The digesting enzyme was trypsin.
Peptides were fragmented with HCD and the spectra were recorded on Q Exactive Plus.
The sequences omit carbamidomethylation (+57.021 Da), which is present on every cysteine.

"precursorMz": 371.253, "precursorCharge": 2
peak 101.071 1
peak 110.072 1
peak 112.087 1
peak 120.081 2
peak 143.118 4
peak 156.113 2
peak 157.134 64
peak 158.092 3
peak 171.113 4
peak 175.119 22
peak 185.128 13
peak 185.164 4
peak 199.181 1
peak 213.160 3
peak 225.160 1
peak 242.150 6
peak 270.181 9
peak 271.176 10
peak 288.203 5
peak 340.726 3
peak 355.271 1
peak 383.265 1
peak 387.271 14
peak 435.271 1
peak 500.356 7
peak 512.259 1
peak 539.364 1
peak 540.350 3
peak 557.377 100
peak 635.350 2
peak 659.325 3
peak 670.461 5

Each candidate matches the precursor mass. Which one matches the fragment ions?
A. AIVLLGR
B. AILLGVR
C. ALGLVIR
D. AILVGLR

C, ALGLVIR. Match counts for b and y ions: 4 for A, 4 for B, 8 for C and 5 for D.

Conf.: near certain, 99%
Peak annotations:
557.38: y5+
157.13: a2+
175.12: y1+
387.27: y3+
185.13: b2+
271.18: y2-NH3+
270.18: int. GLV
500.36: y4+
242.15: b3+
288.20: y2+
670.46: y6+
171.11: int. LG
143.12: int. LG-CO
185.16: int. LV-CO
213.16: int. LV
540.35: y5-NH3+
158.09: y1-NH3+
383.27: int. LGLV
112.09: imm R-NH3